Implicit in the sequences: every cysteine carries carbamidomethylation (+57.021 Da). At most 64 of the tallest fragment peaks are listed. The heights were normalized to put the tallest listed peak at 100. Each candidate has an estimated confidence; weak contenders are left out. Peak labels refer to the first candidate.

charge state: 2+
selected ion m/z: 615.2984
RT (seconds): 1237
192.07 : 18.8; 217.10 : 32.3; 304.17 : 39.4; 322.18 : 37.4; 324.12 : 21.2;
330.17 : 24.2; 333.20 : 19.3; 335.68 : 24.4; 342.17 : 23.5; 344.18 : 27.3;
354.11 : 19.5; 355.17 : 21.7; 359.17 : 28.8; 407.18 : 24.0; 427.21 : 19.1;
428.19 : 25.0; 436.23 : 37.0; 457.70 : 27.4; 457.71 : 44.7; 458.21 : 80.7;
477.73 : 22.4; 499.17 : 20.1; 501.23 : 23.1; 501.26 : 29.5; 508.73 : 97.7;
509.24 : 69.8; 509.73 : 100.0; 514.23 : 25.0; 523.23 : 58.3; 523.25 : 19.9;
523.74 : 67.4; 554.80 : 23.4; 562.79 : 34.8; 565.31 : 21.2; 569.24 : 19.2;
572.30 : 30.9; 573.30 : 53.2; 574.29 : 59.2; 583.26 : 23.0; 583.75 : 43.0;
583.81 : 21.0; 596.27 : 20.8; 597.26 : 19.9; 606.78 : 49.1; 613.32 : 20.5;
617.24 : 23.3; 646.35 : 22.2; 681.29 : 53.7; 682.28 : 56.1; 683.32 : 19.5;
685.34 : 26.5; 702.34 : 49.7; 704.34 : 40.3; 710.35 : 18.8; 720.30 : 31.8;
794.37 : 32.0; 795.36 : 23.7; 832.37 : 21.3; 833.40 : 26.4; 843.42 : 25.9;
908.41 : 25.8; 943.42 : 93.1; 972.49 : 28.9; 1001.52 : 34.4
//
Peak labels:
681.29	y5
794.37	y6 +I
908.41	y7 +N
523.23	y8²⁺ +H
322.18	b3 +AIH
436.23	b4 +N
355.17	b6²⁺ +IC
514.23	y8-H2O²⁺
304.17	b3-H2O
606.78	prec-NH3²⁺
523.74	y8²⁺ isotope
Candidates, best first:
* AIHNICSVCR	99%
Modified residues: only the fixed ones; Theoretical neutral mass: 1228.5805 Da; Intensity explained: 20%; From protein: Transportin-3 (TNPO3, Q9Y5L0); Residues: 522-531; Organism: Homo sapiens; Order not fixed by the main ion series: A1-I2, S7-R10

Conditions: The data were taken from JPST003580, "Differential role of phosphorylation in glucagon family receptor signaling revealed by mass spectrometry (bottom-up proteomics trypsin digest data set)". Species: Homo sapiens. Experimental condition: strain: FreeStyle 293-F; material: cells; treatment: glucagon (1-29); dose: 1 µM; time: 10 min. Digestion: trypsin.